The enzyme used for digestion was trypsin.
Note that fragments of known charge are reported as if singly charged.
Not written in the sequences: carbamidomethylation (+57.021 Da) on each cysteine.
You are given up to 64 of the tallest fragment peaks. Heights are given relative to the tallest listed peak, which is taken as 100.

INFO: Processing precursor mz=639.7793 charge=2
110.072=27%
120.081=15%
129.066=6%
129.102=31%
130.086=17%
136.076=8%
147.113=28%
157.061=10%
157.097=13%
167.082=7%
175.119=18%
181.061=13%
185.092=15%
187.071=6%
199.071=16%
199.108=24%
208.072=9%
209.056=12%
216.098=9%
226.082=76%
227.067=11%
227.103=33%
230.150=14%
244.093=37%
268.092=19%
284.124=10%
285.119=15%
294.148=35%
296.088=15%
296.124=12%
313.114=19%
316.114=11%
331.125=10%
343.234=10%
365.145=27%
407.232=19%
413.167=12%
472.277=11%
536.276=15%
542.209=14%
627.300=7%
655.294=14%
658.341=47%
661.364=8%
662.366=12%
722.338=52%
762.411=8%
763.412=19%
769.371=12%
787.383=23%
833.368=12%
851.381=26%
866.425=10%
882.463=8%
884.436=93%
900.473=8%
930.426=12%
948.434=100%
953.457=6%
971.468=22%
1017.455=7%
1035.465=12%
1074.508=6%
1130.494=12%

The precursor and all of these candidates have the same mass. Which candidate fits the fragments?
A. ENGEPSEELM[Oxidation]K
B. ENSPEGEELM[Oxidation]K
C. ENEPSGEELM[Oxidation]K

B
Series b and y, matched ions: 6 for A, 10 for B and 7 for C.

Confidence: 99%
Peak identities:
129.102,y1-H2O
130.086,y1-NH3
147.113,y1
216.098,a2
226.082,b2-H2O
227.067,b2-NH3
230.150,y2-CH4SO
244.093,b2
284.124,int. PEG
294.148,y2
313.114,b3-H2O
316.114,int. EGE
331.125,b3
343.234,y3-CH4SO
407.232,y3
413.167,int. PEGE
472.277,y4-CH4SO
536.276,y4
542.209,int. PEGEE
655.294,int. PEGEEL
658.341,y6-CH4SO
722.338,y6
787.383,y7-CH4SO
833.368,y7-H2O
851.381,y7
884.436,y8-CH4SO
930.426,y8-H2O
948.434,y8
971.468,y9-CH4SO
1017.455,y9-H2O
1035.465,y9